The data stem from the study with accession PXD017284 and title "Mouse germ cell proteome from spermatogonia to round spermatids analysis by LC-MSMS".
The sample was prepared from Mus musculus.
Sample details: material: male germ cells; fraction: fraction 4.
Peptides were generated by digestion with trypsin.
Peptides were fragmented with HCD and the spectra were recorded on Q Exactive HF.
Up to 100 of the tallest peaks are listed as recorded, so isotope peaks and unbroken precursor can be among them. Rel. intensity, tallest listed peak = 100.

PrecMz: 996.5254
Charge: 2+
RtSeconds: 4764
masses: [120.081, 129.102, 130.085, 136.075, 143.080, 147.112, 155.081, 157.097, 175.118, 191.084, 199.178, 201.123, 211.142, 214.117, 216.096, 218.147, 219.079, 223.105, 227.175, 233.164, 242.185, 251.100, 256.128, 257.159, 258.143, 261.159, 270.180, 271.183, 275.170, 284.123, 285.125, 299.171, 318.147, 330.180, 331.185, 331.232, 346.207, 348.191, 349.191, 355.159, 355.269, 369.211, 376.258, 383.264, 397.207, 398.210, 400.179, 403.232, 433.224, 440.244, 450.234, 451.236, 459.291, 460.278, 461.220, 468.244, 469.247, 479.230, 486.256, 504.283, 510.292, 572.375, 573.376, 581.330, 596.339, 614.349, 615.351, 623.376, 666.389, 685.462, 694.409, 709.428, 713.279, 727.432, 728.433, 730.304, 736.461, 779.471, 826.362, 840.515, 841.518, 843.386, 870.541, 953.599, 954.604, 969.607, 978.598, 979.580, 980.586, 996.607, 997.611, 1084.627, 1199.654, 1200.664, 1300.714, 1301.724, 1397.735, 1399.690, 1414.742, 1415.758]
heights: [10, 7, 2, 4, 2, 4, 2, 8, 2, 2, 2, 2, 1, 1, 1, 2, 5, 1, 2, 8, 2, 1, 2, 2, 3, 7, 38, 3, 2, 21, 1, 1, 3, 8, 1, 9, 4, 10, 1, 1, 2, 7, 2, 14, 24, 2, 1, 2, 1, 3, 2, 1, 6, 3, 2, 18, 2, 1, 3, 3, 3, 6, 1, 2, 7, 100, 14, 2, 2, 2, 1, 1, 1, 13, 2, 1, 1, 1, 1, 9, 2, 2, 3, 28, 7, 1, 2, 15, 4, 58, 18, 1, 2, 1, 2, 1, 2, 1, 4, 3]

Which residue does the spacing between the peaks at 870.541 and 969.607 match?
Measured gap 99.066 versus residue mass 99.068: a match to valine (V).

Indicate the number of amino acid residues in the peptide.
Its length is 18 residues.

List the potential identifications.
FLSMVNTDDVNAIILAQK, 0.99

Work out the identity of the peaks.
147.11 y_1, 275.17 y_2, 346.21 y_3, 459.29 y_4, 572.38 y_5, 685.46 y_6, 870.54 y_8, 969.61 y_9, 1084.63 y_10, 1199.65 y_11, 1300.71 y_12, 1414.74 y_13, 261.16 b_2, 348.19 b_3, 479.23 b_4, 129.10 y_1-18, 130.09 y_1-17, 257.16 y_2-18, 258.14 y_2-17, 1397.74 y_13-17, 330.18 b_3-18, 461.22 b_4-18, 233.16 a_2, 451.24 a_4, 120.08 imm. F, 331.19 b_3-18 iso1, 349.19 b_3 iso1, 573.38 y_5 iso1, 1200.66 y_11 iso1, 1301.72 y_12 iso1

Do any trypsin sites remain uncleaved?
No missed cleavages.

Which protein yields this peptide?
KxDL motif-containing protein 1 (Kxd1, Q80XH1), residues 15 to 32.

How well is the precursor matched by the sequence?
Taking 996.5272 as the calculated m/z, the error equals -1.8 ppm.